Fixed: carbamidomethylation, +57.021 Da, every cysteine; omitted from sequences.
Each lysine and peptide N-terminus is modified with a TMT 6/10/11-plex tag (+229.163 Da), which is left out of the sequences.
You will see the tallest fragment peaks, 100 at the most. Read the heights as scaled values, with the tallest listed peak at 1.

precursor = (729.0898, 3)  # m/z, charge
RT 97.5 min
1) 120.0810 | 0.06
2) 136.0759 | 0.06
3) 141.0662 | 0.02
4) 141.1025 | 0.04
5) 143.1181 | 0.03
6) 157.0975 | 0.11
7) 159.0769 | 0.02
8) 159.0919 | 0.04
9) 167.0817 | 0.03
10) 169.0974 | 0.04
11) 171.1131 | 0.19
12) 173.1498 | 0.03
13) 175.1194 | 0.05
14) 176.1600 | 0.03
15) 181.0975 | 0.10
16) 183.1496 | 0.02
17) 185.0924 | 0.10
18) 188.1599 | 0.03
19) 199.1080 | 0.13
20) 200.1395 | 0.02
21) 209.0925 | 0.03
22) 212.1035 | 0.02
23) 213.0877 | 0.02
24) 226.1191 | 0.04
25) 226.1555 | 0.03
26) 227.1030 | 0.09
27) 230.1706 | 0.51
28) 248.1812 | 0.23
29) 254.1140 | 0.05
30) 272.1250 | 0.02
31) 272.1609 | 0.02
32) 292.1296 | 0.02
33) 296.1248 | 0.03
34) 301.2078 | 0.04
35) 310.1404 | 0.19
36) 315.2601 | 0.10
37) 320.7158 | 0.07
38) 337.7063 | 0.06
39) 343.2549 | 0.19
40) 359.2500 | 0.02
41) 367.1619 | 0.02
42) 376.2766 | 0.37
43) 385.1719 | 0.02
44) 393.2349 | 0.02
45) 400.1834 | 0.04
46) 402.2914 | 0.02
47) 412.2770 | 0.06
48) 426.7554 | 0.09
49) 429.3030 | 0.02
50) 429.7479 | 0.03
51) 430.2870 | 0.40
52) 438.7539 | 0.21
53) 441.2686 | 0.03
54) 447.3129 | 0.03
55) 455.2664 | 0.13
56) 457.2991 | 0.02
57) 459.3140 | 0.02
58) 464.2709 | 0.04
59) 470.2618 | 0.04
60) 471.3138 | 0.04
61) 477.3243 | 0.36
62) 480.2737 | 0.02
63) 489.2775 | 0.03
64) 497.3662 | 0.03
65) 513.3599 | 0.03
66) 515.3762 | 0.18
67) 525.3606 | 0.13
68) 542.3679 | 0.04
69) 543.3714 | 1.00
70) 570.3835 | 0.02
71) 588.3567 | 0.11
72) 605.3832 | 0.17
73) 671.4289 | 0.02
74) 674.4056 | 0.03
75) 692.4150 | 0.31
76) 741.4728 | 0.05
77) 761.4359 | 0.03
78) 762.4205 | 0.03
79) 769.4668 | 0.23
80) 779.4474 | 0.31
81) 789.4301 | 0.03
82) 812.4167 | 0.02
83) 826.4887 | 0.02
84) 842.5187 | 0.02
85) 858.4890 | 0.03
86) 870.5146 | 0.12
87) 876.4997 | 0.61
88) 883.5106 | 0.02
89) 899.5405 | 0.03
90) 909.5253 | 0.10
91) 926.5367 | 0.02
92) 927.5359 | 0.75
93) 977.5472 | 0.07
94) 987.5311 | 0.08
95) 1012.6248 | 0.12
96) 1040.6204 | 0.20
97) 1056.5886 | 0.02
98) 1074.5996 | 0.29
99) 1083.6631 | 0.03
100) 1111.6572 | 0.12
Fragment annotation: y1 +K (376.2766), y2 +T (477.3243), y3 +Q (605.3832), y4 +S (692.4150), y5 +S (779.4474), y6 +P (876.4997), y6++ (438.7539), y7 +T (977.5472), y7++ (489.2775), y8 +P (1074.5996), b1 +I (343.2549), b2 +S (430.2870), b3 +L (543.3714), b5 +PE (769.4668), b6 +T (870.5146), b7 +G (927.5359), b8 +L (1040.6204), b9 +A (1111.6572), y1-NH3 (359.2500), y2-H2O (459.3140), y3-NH3 (588.3567), y4-H2O (674.4056), y4-H2O++ (337.7063), y5-H2O (761.4359), y5-NH3 (762.4205), y6-H2O (858.4890), y6-H2O++ (429.7479), y7-H2O++ (480.2737), y8-H2O (1056.5886), b2-H2O (412.2770), b3-H2O (525.3606), b7-H2O (909.5253), a1 (315.2601), a2 (402.2914), a3 (515.3762), a5 (741.4728), a6 (842.5187), a7 (899.5405), a8 (1012.6248), a9 (1083.6631), TG-H2O internal (141.0662), AP-CO internal (141.1025), GL-CO internal (143.1181), PS-CO internal (157.0975), TG internal (159.0769), PS-H2O internal (167.0817), AP internal (169.0974), GL internal (171.1131), PT-H2O internal (181.0975), PS internal (185.0924), PT internal (199.1080), PE-H2O internal (209.0925), PE internal (227.1030), PSS-H2O internal (254.1140), PSS internal (272.1250), TGL internal (272.1609), PETG internal (385.1719), PSSQ internal (400.1834), cleaved tag (230.1706)
Putative peptide: ISLPETGLAPTPSSQTK 99%
Calculated monoisotopic mass: 2184.2407 Da | Precursor mass error: +3.1 ppm | Source protein: Protein piccolo (Pclo, Q9QYX7) | Protein's organism: Mus musculus

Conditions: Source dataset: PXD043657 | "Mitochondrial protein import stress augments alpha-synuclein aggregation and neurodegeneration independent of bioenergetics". The sample originates from Mus musculus. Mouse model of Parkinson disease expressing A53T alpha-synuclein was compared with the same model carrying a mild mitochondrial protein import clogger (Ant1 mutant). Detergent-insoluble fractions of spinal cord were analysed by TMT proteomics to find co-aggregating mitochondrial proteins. The enzyme used for digestion was trypsin. Data were collected on Orbitrap Fusion Lumos.